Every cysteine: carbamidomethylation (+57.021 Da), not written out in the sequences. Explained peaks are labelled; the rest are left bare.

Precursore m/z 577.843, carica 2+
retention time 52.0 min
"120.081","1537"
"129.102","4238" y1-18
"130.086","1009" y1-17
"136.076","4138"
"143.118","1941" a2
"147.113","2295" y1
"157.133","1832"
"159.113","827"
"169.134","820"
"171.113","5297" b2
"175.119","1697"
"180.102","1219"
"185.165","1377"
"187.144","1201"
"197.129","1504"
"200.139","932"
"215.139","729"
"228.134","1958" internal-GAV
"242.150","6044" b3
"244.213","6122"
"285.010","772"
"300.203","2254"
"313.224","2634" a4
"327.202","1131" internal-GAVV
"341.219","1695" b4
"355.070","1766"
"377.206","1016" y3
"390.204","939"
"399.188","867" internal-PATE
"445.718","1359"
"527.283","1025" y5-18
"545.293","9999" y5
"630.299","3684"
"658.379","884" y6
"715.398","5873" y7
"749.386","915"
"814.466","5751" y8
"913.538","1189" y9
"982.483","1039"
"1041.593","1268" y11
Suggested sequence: IGAVVGIPATEK
Reliability: very high
PTMs: none
Monoisotopic mass: 1153.6707 Da
Explained intensity: 60%
Cleavages seen: 9 of 11
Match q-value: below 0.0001
Residues the ladder does not order: P8-A9, T10-E11

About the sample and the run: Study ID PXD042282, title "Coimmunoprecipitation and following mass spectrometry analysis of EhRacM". Organism of origin: Entamoeba histolytica HM-1:IMSS. Experimental condition: strain: HM-1:IMSS; material: trophozoites; genotype: empty vector (pEhEx-HA mock); treatment: DSP crosslinking; medium: BIS medium; extract: anti-HA co-immunoprecipitation eluate. For digestion, trypsin was used. Tandem mass spectra were obtained on Orbitrap Fusion Lumos.